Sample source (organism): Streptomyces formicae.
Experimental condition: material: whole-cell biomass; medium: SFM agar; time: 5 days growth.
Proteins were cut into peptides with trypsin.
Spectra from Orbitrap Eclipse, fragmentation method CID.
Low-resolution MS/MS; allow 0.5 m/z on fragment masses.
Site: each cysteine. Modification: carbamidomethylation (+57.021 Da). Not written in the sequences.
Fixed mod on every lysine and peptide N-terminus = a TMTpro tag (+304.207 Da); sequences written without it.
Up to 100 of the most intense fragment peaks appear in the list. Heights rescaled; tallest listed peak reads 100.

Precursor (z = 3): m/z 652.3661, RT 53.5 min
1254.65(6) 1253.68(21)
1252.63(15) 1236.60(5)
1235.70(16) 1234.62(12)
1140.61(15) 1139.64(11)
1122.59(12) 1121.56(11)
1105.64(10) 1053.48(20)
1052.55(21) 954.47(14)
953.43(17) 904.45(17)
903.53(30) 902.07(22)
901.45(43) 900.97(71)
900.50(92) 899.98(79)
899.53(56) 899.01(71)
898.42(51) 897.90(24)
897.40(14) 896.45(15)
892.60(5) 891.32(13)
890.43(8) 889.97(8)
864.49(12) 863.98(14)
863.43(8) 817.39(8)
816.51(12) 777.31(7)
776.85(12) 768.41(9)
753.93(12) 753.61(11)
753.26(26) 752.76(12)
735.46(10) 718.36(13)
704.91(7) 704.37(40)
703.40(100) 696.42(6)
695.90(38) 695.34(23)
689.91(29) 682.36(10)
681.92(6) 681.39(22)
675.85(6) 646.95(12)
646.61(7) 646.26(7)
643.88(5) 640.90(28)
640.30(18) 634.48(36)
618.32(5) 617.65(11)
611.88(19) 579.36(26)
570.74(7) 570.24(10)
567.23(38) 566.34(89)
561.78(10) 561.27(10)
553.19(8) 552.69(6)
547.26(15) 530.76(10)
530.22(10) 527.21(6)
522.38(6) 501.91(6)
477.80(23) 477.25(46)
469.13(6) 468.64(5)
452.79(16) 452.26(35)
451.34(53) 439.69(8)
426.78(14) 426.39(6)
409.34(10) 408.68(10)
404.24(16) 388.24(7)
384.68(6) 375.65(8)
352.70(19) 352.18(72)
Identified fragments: 451.34 [y1]; 566.34 [y2]; 703.40 [y3]; 352.18 [y3++]; 816.51 [y4]; 903.53 [y5]; 501.91 [y6++]; 530.22 [y7++]; 404.24 [b1]; 681.39 [b3]; 768.41 [b4]; 896.45 [b5]; 953.43 [b6]; 477.25 [b6++]; 1052.55 [b7]; 1139.64 [b8]; 570.24 [b8++]; 1252.63 [b9]; 1121.56 [b8-H2O]; 561.27 [b8-H2O++]; 695.34 [b10++ or y10++]; 567.23 [y2 iso1]; 704.37 [y3 iso1]; 817.39 [y4 iso1]; 904.45 [y5 iso1]
Hits:
#1 VYNSQGVSIHDK (prob. 99%)
Mods: only the fixed ones; Theoretical neutral mass: 1954.0769 Da; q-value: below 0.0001; Protein match: DNA-directed RNA polymerase subunit beta' (rpoC, A0ABY3WDV2); Position in protein: 1129-1140; Taxon: Streptomyces formicae